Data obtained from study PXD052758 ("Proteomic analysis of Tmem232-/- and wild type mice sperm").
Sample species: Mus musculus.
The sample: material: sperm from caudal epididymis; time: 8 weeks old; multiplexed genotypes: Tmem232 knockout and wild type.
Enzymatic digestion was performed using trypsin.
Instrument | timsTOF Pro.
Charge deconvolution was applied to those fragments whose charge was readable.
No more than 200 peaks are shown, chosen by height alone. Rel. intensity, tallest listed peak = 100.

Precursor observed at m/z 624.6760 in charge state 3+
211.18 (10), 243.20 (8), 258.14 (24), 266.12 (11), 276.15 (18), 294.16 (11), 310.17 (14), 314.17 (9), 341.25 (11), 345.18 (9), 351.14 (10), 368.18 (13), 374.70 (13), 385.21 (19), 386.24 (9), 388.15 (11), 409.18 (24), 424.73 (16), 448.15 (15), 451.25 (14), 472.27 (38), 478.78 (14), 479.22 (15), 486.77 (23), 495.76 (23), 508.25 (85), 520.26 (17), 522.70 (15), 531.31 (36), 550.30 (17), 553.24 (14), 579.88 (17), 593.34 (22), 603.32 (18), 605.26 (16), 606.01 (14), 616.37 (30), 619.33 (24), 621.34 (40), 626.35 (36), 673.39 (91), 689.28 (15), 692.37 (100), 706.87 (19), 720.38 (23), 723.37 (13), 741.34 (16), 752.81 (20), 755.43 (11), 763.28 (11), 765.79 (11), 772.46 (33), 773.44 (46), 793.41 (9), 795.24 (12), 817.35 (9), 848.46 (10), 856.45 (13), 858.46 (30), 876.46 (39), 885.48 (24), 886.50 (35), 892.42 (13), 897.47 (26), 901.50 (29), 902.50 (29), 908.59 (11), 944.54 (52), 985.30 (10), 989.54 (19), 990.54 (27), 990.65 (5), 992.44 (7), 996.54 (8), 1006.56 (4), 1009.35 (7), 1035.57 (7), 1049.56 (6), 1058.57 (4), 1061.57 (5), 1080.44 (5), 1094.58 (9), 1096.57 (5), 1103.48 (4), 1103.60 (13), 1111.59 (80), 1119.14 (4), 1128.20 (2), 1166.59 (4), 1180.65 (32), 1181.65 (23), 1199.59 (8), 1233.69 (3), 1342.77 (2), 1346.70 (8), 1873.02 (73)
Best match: GHVDVLAPT[Dehydrated]VQELAALEK
Match confidence: very likely, 85%
Modifications: dehydration on T9 | Calculated monoisotopic mass: 1871.0153 Da | Precursor mass error: -4.9 ppm | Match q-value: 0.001 | Source protein: ATP-dependent RNA helicase DDX1 (Ddx1, Q91VR5)
Marked peaks:
mz,ion
692.37,b7
508.25,b5
773.44,y7
621.34,b6
626.35,y12++
531.31,y5
1180.65,y11
902.50,y8 isotope
901.50,y8
258.14,y2-H2O
409.18,b4
1181.65,y11 isotope
593.34,a6
385.21,internal-ELAA
706.87,b14++
603.32,b6-H2O
276.15,y2
550.30,b11++
451.25,y8++
755.43,y7-H2O
294.16,b3
1233.69,y12-H2O